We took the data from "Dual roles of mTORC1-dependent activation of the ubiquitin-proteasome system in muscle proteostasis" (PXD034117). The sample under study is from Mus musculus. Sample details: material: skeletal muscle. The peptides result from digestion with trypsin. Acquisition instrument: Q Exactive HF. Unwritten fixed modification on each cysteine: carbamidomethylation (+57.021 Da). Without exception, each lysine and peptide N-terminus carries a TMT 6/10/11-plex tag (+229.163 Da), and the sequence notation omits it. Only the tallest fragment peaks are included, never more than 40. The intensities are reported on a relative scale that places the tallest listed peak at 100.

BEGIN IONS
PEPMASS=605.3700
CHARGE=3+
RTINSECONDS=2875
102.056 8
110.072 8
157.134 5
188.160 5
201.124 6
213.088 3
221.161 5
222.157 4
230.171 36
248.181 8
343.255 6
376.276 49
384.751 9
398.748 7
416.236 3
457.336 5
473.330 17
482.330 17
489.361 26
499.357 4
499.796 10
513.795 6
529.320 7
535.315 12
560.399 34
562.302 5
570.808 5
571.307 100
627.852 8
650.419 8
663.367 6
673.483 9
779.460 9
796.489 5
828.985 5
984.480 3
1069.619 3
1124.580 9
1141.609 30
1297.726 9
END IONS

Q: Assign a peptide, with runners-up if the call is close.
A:
1. LRPAETEDIAIK (confidence 99%)

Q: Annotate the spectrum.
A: 102.056 Imm-E, 230.171 cleaved tag, 343.255 b_1, 376.276 y_1, 398.748 b_5++, 482.330 b_2-NH3, 489.361 y_2, 499.357 b_2, 513.795 b_7++, 560.399 y_3, 562.302 b_8-H2O++, 571.307 b_8++, 627.852 b_9++, 650.419 b_4-NH3, 663.367 b_10++, 673.483 y_4, 779.460 b_5-NH3, 796.489 b_5, 1124.580 b_8-NH3, 1141.609 b_8, 1297.726 y_10-H2O